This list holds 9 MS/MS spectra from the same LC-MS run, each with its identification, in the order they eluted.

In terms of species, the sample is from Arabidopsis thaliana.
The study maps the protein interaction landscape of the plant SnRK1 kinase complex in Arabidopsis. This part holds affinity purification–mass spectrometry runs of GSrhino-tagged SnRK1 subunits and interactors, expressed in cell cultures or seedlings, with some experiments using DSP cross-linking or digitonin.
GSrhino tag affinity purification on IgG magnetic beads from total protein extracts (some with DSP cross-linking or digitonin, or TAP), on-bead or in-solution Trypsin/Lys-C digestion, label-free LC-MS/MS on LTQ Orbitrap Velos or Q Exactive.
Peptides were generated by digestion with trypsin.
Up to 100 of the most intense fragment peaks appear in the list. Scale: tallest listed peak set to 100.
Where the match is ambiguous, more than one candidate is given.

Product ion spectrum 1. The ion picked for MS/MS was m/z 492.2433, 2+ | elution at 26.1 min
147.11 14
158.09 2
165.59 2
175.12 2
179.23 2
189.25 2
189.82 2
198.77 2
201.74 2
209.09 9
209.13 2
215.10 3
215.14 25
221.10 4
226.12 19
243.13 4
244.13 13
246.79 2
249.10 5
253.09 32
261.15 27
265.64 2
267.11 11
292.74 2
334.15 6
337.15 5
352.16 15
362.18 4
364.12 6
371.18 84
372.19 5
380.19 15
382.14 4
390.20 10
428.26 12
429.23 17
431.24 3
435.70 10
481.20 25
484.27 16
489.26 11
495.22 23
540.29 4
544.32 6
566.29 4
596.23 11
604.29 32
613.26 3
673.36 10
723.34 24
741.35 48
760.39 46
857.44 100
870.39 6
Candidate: LEHDVENK (99%)
Precursor neutral mass: 982.472 Da
Marked peaks: [(147.11, "y1"), (261.15, "y2"), (390.20, "y3"), (489.26, "y4"), (604.29, "y5"), (741.35, "y6"), (371.18, "y6++"), (870.39, "y7"), (435.70, "y7++"), (243.13, "b2"), (380.19, "b3"), (495.22, "b4"), (723.34, "b6"), (244.13, "y2-NH3"), (372.19, "y3-H2O"), (362.18, "b3-H2O"), (215.14, "a2"), (215.10, "internal-DV"), (249.10, "internal-EH-H2O"), (253.09, "internal-HD"), (267.11, "internal-EH"), (352.16, "internal-HDV"), (481.20, "internal-EHDV")]

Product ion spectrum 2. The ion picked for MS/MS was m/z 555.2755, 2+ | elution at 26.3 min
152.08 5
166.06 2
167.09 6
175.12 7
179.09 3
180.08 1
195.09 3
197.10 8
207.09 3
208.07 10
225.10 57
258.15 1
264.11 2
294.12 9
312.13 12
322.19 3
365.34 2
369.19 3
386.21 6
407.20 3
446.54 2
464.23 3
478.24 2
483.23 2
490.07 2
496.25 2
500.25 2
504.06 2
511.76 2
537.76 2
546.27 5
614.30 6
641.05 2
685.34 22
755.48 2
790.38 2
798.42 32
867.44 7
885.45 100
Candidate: SHSLANNPNR (99%)
Precursor neutral mass: 1108.536 Da
Marked peaks: [(175.12, "y1"), (386.21, "y3"), (500.25, "y4"), (614.30, "y5"), (685.34, "y6"), (798.42, "y7"), (885.45, "y8"), (511.76, "y9++"), (225.10, "b2"), (312.13, "b3"), (496.25, "b5"), (369.19, "y3-NH3"), (483.23, "y4-NH3"), (867.44, "y8-H2O"), (207.09, "b2-H2O"), (294.12, "b3-H2O"), (407.20, "b4-H2O"), (478.24, "b5-H2O"), (197.10, "a2"), (546.27, "p-H2O++")]

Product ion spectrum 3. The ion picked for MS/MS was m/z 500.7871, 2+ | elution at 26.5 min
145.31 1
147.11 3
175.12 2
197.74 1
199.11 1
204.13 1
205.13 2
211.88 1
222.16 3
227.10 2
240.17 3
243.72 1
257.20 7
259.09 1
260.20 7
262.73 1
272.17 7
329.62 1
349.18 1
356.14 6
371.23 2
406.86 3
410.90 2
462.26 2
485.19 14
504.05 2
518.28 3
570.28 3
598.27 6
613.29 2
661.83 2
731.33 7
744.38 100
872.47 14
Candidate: KKPEEELK (99%)
Precursor neutral mass: 999.560 Da
Marked peaks: [(147.11, "y1"), (260.20, "y2"), (518.28, "y4"), (744.38, "y6"), (872.47, "y7"), (257.20, "b2"), (371.23, "y3-H2O"), (240.17, "b2-NH3"), (199.11, "internal-PE-CO"), (227.10, "internal-PE"), (259.09, "internal-EE"), (356.14, "internal-PEE"), (485.19, "internal-PEEE"), (598.27, "internal-PEEEL")]

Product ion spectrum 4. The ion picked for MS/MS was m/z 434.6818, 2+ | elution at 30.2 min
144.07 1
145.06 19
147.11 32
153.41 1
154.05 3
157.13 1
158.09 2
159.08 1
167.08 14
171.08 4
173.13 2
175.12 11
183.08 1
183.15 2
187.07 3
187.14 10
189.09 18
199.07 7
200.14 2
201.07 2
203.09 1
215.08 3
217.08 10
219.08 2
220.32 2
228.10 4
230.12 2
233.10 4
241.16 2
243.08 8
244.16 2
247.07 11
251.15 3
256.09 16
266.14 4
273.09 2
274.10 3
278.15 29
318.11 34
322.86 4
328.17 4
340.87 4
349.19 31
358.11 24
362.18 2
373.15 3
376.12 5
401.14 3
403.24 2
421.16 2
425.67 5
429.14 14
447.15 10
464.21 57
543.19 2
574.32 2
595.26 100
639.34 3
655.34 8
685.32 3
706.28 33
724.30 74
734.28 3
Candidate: GSEMDAMK (99%)
Precursor neutral mass: 867.349 Da
Marked peaks: [(147.11, "y1"), (278.15, "y2"), (349.19, "y3"), (464.21, "y4"), (595.26, "y5"), (724.30, "y6"), (145.06, "b2"), (274.10, "b3"), (706.28, "y6-H2O"), (256.09, "b3-H2O"), (425.67, "p-H2O++"), (159.08, "internal-DA-CO"), (187.07, "internal-DA"), (189.09, "internal-SE-CO"), (199.07, "internal-SE-H2O"), (203.09, "internal-AM"), (217.08, "internal-SE"), (219.08, "internal-MD-CO"), (247.07, "internal-MD"), (318.11, "internal-MDA"), (358.11, "internal-EMD-H2O"), (376.12, "internal-EMD"), (447.15, "internal-EMDA")]

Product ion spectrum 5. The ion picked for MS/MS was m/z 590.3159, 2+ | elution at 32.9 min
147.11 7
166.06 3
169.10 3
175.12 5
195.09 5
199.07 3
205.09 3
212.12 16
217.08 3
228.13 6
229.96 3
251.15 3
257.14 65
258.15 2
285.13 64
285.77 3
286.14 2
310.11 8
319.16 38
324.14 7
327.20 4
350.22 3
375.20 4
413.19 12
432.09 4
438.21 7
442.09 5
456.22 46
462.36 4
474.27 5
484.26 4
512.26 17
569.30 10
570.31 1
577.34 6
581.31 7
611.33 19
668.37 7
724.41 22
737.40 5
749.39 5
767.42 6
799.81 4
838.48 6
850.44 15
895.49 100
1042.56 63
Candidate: HFGAVVIHGDK (99%)
Precursor neutral mass: 1178.617 Da
Marked peaks: [(147.11, "y1"), (319.16, "y3"), (456.22, "y4"), (569.30, "y5"), (668.37, "y6"), (838.48, "y8"), (895.49, "y9"), (1042.56, "y10"), (285.13, "b2"), (413.19, "b4"), (512.26, "b5"), (611.33, "b6"), (724.41, "b7"), (438.21, "y4-H2O"), (324.14, "b3-H2O"), (257.14, "a2"), (484.26, "a5"), (581.31, "p-H2O++"), (195.09, "internal-HG"), (205.09, "internal-FG"), (228.13, "internal-GAV"), (251.15, "internal-IH"), (310.11, "internal-HGD"), (327.20, "internal-GAVV"), (350.22, "internal-VIH"), (375.20, "internal-FGAV")]

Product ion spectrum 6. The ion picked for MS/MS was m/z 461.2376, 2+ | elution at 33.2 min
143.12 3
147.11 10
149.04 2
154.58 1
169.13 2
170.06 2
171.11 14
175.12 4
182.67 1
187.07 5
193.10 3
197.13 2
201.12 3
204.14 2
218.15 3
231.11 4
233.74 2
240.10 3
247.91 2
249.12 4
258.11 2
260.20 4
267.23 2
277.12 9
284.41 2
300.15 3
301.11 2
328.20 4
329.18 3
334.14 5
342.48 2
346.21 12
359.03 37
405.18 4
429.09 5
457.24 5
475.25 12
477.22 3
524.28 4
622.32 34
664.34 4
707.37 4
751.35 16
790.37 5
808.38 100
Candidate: LGEFEQAK (99%)
Precursor neutral mass: 920.461 Da
Marked peaks: [(147.11, "y1"), (218.15, "y2"), (346.21, "y3"), (475.25, "y4"), (622.32, "y5"), (751.35, "y6"), (808.38, "y7"), (171.11, "b2"), (300.15, "b3"), (201.12, "y2-NH3"), (328.20, "y3-H2O"), (329.18, "y3-NH3"), (457.24, "y4-H2O"), (790.37, "y7-H2O"), (143.12, "a2"), (187.07, "internal-GE"), (240.10, "internal-EQ-H2O"), (249.12, "internal-EF-CO"), (258.11, "internal-EQ"), (277.12, "internal-EF"), (334.14, "internal-GEF"), (405.18, "internal-FEQ")]

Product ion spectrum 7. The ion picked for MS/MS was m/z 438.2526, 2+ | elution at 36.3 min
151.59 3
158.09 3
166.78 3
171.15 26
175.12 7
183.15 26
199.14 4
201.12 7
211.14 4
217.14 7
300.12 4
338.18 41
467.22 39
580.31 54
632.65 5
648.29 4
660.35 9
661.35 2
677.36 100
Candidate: VVPIEYR (99%)
Precursor neutral mass: 874.491 Da
Marked peaks: [(175.12, "y1"), (338.18, "y2"), (467.22, "y3"), (580.31, "y4"), (677.36, "y5"), (199.14, "b2"), (158.09, "y1-NH3"), (171.15, "a2"), (183.15, "internal-PI-CO"), (211.14, "internal-PI")]

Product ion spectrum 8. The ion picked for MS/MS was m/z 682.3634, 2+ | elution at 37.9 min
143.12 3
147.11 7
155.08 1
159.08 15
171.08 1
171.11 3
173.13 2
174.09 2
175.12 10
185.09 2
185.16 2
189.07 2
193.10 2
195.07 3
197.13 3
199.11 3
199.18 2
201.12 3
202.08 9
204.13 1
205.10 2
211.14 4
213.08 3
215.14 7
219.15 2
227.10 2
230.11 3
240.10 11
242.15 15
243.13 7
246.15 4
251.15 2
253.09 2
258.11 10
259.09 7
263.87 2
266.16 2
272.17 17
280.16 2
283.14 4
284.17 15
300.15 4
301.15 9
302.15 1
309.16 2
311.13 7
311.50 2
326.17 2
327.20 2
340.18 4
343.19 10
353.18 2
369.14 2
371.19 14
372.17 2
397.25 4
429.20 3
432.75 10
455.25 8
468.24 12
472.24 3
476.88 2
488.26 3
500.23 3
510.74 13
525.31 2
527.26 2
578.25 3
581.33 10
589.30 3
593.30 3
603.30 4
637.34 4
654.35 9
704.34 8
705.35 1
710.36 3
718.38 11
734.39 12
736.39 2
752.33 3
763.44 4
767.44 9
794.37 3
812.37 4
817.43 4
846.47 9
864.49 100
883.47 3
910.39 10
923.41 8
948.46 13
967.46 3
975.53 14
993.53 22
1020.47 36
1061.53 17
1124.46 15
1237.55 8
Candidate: AGLEEPLEQIHK (99%)
Precursor neutral mass: 1362.712 Da
Marked peaks: [(147.11, "y1"), (284.17, "y2"), (397.25, "y3"), (525.31, "y4"), (654.35, "y5"), (767.44, "y6"), (864.49, "y7"), (432.75, "y7++"), (993.53, "y8"), (242.15, "b3"), (371.19, "b4"), (500.23, "b5"), (710.36, "b7"), (967.46, "b9"), (266.16, "y2-H2O"), (637.34, "y5-NH3"), (846.47, "y7-H2O"), (975.53, "y8-H2O"), (488.26, "y8-H2O++"), (353.18, "b4-H2O"), (343.19, "a4"), (300.15, "internal-GLE"), (340.18, "internal-EPL"), (372.17, "internal-LEE"), (429.20, "internal-GLEE"), (468.24, "internal-PLEQ"), (581.33, "internal-PLEQI")]

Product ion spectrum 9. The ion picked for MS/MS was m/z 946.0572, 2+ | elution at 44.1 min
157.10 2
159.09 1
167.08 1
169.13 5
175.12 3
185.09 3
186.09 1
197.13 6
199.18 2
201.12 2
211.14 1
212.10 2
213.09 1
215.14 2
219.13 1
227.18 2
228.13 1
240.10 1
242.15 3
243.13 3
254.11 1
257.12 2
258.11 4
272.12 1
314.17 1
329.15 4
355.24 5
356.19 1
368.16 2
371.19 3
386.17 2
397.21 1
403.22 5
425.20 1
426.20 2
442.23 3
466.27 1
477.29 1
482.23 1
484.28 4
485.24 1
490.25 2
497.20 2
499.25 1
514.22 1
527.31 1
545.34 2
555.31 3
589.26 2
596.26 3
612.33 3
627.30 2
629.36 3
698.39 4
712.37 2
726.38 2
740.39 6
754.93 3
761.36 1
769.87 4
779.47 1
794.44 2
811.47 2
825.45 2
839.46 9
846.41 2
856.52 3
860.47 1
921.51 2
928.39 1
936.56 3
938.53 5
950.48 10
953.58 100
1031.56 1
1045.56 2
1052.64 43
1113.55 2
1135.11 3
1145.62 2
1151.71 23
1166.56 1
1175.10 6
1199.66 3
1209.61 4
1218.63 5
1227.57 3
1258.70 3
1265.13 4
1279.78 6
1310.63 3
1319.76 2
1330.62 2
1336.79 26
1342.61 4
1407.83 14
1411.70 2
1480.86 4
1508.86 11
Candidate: ILQEAGQVVPPTLSALVR (99%)
Precursor neutral mass: 1890.100 Da
Marked peaks: [(175.12, "y1"), (545.34, "y5"), (856.52, "y8"), (953.58, "y9"), (477.29, "y9++"), (1052.64, "y10"), (1151.71, "y11"), (1279.78, "y12"), (1336.79, "y13"), (1407.83, "y14"), (227.18, "b2"), (355.24, "b3"), (484.28, "b4"), (555.31, "b5"), (612.33, "b6"), (740.39, "b7"), (839.46, "b8"), (938.53, "b9"), (1319.76, "y13-NH3"), (466.27, "b4-H2O"), (921.51, "b9-NH3"), (199.18, "a2"), (527.31, "a5"), (811.47, "a8"), (169.13, "internal-VP-CO"), (186.09, "internal-GQ"), (197.13, "internal-VP"), (201.12, "internal-LS"), (215.14, "internal-TL"), (228.13, "internal-QV"), (240.10, "internal-QE-H2O"), (242.15, "internal-LQ"), (257.12, "internal-AGQ"), (258.11, "internal-QE"), (329.15, "internal-QEA"), (356.19, "internal-AGQV"), (371.19, "internal-LQE"), (386.17, "internal-QEAG"), (442.23, "internal-LQEA")]